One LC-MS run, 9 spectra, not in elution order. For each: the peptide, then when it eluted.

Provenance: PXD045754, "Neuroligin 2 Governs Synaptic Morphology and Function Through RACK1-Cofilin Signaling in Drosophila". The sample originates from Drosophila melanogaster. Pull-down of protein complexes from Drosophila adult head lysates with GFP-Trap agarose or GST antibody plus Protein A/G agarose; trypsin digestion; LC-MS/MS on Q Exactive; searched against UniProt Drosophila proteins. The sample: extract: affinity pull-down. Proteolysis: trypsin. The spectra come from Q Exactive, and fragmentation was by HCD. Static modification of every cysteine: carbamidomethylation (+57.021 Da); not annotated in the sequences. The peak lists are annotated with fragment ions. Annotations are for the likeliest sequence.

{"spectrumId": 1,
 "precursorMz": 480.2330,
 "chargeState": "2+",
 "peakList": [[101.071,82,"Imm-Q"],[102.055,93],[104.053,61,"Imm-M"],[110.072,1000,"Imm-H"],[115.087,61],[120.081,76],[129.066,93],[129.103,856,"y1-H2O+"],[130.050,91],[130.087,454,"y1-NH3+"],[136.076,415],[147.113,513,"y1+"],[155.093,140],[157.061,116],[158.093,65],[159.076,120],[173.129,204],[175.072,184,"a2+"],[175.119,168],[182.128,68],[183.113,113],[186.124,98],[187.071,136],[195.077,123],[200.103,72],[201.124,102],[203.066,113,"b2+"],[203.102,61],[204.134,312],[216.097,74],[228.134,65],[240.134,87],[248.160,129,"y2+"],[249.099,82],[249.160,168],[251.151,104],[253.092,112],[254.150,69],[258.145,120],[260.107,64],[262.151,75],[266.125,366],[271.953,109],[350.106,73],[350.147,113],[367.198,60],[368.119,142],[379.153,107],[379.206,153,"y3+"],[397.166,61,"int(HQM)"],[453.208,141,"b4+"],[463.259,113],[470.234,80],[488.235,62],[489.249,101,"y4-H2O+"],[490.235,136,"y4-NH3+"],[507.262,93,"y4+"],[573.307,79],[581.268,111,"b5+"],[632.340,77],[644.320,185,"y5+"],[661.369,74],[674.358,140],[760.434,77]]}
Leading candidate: DSIHQMTK
ID confidence: 99%
Other candidates: none found
RT (min): 16.1

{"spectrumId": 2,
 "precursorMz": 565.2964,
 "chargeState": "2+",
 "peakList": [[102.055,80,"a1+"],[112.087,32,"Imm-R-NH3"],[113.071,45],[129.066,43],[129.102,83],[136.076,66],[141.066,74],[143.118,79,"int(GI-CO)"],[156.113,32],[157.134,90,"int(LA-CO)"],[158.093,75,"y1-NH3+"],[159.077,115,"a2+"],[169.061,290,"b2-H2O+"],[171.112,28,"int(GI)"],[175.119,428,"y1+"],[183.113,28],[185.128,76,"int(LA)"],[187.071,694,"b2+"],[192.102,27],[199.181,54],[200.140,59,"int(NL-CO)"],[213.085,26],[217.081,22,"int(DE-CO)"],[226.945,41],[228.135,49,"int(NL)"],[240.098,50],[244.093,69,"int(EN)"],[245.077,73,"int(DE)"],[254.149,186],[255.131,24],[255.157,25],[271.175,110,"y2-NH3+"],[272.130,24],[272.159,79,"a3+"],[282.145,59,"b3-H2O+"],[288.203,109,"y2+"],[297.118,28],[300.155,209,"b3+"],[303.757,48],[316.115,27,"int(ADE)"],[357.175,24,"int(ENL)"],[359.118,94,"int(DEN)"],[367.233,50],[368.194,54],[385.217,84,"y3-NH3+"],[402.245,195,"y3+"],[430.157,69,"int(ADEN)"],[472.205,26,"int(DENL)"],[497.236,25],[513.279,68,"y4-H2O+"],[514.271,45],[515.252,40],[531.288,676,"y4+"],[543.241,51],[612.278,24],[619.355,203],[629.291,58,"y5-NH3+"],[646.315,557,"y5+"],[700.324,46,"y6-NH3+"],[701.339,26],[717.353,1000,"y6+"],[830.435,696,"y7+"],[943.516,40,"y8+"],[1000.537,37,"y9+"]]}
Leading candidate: EGILADENLR
ID confidence: 99%
Other candidates: none found
RT (min): 40.4

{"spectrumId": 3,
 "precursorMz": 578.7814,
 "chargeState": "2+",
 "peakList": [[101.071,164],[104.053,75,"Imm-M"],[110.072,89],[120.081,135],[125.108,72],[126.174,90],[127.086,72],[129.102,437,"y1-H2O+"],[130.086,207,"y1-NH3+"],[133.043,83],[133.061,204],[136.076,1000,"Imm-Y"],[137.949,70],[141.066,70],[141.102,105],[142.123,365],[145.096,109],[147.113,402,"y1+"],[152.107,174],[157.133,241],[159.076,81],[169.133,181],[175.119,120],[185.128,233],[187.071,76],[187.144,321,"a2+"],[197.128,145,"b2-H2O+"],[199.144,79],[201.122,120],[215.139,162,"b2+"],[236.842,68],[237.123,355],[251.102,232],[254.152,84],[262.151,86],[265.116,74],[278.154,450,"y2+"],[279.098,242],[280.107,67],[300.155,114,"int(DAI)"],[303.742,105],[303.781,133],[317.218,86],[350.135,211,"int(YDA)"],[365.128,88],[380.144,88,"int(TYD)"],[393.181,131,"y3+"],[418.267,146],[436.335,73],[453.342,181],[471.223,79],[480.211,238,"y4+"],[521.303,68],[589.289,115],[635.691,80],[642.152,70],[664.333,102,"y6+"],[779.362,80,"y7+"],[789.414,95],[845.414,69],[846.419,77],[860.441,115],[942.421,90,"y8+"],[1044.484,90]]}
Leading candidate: LTYDAISDMK
ID confidence: 99%
Other candidates: none found
RT (min): 42.1

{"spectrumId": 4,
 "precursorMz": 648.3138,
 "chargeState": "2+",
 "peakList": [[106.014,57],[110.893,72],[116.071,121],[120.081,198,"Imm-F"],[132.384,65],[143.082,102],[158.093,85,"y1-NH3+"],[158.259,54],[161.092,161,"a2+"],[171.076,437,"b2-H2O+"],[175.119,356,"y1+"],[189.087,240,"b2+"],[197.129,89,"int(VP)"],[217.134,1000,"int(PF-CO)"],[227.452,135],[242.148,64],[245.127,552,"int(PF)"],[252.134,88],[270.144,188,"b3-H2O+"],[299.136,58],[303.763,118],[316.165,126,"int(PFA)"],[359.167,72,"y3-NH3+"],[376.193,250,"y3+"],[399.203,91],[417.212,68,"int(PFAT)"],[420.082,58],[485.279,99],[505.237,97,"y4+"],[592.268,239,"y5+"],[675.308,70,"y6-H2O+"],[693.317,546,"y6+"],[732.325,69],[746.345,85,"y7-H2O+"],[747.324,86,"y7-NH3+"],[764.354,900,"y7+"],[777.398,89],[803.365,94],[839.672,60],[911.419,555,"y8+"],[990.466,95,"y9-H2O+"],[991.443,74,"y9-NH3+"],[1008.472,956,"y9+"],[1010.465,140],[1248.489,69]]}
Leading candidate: STVPFATSESNR
ID confidence: 99%
Other candidates: none found
RT (min): 33.0

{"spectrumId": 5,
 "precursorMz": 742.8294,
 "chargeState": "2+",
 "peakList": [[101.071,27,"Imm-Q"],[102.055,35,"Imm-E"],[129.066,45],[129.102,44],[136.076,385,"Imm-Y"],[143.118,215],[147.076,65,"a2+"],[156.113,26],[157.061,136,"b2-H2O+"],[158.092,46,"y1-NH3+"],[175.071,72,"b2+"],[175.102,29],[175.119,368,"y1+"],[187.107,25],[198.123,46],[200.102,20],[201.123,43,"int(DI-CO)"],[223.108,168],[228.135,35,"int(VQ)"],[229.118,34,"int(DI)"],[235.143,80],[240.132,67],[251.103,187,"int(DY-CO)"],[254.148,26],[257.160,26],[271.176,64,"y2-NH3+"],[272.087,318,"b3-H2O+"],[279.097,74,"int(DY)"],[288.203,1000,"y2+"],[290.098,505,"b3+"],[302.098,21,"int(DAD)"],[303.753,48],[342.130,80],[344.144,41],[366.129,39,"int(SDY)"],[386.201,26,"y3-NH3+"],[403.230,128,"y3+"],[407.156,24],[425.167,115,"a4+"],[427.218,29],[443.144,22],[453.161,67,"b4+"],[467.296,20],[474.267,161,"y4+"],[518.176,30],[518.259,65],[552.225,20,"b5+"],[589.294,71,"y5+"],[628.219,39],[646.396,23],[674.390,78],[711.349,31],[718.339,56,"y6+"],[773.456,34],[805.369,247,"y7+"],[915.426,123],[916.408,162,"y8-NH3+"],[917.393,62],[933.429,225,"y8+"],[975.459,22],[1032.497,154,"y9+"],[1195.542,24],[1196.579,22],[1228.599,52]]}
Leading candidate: SSDYVQSEDADIR
ID confidence: 99%
Other candidates: none found
RT (min): 30.7

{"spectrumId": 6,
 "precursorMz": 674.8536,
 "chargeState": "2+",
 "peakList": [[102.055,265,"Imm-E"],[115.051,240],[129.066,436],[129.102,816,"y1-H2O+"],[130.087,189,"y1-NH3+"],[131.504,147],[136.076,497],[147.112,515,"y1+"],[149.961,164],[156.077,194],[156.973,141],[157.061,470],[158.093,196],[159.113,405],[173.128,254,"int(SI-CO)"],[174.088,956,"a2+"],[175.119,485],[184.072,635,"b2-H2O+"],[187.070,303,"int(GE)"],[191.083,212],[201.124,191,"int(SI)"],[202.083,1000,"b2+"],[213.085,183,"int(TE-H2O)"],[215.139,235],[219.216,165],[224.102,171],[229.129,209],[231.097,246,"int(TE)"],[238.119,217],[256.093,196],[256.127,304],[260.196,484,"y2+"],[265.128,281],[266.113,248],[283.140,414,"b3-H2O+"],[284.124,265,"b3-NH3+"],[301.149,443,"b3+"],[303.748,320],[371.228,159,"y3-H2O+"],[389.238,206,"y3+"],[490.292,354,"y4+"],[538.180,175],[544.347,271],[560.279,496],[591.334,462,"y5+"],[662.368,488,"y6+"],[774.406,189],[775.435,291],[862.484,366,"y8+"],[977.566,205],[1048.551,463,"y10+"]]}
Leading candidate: NSVGESIATTELK
ID confidence: 99%
Other candidates: none found
RT (min): 37.8

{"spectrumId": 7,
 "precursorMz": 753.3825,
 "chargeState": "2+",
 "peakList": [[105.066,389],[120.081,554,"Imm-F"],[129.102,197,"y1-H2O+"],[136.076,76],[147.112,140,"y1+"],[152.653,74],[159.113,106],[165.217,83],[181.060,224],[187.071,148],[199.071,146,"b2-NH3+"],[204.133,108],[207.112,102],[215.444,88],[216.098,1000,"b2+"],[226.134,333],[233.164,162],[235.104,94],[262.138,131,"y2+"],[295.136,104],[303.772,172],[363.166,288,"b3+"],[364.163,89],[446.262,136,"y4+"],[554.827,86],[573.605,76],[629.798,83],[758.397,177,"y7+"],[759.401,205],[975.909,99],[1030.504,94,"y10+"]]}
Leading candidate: SQFLANSPNTALDK
ID confidence: 99%
Other candidates: none found
RT (min): 38.4

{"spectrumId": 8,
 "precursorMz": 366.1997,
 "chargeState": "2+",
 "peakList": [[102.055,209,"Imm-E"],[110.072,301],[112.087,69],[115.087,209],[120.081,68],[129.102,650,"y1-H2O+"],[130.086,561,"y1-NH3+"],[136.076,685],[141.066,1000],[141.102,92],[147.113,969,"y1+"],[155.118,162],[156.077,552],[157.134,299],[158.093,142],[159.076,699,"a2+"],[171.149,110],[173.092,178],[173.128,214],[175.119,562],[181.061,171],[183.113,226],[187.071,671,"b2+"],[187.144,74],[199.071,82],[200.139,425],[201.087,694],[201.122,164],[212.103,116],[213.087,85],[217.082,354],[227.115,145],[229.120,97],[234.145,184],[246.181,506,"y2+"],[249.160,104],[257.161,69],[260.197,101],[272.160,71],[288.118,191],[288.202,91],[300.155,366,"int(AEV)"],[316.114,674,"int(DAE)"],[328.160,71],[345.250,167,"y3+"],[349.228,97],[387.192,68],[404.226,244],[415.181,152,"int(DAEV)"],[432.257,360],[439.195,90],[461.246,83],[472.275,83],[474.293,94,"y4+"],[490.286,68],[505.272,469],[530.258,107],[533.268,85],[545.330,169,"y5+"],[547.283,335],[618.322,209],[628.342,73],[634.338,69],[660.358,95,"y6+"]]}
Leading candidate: ADAEVVK
ID confidence: 99%
Other candidates: none found
RT (min): 13.4

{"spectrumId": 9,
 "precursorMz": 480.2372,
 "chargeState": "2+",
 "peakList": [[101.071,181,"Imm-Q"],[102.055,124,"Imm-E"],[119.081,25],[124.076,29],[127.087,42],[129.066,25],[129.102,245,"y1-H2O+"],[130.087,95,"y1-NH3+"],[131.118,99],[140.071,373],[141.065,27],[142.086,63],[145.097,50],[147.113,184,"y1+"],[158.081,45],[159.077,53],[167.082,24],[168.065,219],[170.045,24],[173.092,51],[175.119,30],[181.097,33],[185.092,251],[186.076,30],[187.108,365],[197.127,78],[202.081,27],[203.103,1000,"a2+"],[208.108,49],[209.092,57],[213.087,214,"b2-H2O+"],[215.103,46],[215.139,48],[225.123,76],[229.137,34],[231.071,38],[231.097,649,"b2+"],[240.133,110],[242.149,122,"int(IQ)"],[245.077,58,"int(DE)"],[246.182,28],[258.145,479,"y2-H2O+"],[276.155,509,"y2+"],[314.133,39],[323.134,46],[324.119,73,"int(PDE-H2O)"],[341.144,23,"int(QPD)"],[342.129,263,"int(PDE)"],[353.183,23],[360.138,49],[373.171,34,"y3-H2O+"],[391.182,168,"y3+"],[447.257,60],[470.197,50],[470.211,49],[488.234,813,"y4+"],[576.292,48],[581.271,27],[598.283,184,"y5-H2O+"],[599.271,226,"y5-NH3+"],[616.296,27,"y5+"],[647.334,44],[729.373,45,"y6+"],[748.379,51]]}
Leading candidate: TEIQPDEK
ID confidence: 99%
Other candidates: none found
RT (min): 14.7